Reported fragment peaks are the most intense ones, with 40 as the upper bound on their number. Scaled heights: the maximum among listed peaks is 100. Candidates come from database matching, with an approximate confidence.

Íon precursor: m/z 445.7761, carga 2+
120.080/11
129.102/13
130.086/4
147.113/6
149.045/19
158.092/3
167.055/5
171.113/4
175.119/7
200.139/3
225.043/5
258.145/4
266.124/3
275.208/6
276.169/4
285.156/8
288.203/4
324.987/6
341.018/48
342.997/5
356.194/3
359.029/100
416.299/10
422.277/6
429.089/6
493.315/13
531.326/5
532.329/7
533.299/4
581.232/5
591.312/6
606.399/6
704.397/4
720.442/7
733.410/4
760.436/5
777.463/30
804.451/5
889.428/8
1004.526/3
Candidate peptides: {"LGNIAFKK": "99%"}
PTMs: none
Theoretical neutral mass: 889.5385 Da
Precursor mass error: -1.0 ppm
Share of listed intensity explained: 30%
Cleavages seen: 7 of 7
Source protein: Myosin-9 (Myh9, Q8VDD5)
Protein positions: 349-356
Species: Mus musculus
Neutral mass: 889.538 Da
Termini: one end was not made by the enzyme
Order not fixed by the main ion series: none
Explained peaks:
120.080/11 <imm(F)>
129.102/13 <y1-H2O>
130.086/4 <y1-NH3>
147.113/6 <y1>
149.045/19 <?>
158.092/3 <?>
167.055/5 <?>
171.113/4 <b2>
175.119/7 <?>
200.139/3 <?>
225.043/5 <?>
258.145/4 <?>
266.124/3 <?>
275.208/6 <y2>
276.169/4 <?>
285.156/8 <b3>
288.203/4 <?>
324.987/6 <?>
341.018/48 <?>
342.997/5 <?>
356.194/3 <int. GNIA>
359.029/100 <?>
416.299/10 <?>
422.277/6 <y3>
429.089/6 <?>
493.315/13 <y4>
531.326/5 <?>
532.329/7 <?>
533.299/4 <?>
581.232/5 <?>
591.312/6 <?>
606.399/6 <y5>
704.397/4 <?>
720.442/7 <y6>
733.410/4 <?>
760.436/5 <y7-NH3>
777.463/30 <y7>
804.451/5 <?>
889.428/8 <?>
1004.526/3 <?>

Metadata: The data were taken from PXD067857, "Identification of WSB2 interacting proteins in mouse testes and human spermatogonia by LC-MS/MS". Organisms in this study: Homo sapiens and Mus musculus. Conditions of this sample: material: testis lysate; treatment: control IgG pull-down. Enzyme: trypsin. The instrument used was Orbitrap Fusion Lumos. These are deconvoluted peaks, so an ion of higher charge, the precursor included, can appear at its 1+ m/z.